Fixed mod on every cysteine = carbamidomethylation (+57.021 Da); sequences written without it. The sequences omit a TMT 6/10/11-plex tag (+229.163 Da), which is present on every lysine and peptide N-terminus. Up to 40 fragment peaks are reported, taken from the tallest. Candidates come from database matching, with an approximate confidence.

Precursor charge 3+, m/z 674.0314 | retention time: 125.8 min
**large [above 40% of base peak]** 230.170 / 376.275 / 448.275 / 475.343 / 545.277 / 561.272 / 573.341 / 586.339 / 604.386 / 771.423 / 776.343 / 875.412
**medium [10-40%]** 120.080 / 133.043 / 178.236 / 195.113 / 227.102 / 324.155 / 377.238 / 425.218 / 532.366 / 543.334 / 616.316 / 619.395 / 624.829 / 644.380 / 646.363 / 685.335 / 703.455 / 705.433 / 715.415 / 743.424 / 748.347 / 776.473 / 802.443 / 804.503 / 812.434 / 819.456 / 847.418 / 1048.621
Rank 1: AEN[Deamidated]ACVPPFTVEVK
Chance of being right: 98%
Mass error: -1.4 ppm
Species: Felis catus
Observed mass: 2019.072 Da
Order not fixed by the main ion series: A1-N3, P8-F9
Marked peaks: 376.275 -> y1 | 475.343 -> y2 | 604.386 -> y3 | 703.455 -> y4 | 804.503 -> y5 | 1048.621 -> y7 | 573.341 -> y8(2+) | 545.277 -> b3 | 616.316 -> b4 | 776.343 -> b5 | 875.412 -> b6 | 748.347 -> a5 | 847.418 -> a6 | 195.113 -> internal PP | 120.080 -> F immonium | 133.043 -> C(cam) immonium | 230.170 -> tag ion

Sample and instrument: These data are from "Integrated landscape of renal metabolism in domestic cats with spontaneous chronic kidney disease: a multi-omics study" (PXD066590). The sample originates from Felis catus. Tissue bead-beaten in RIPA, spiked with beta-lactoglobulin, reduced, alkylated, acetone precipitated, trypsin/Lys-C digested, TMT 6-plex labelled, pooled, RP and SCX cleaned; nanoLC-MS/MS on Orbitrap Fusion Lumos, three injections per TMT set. Enzyme: trypsin. Spectrometer: Orbitrap Fusion Lumos.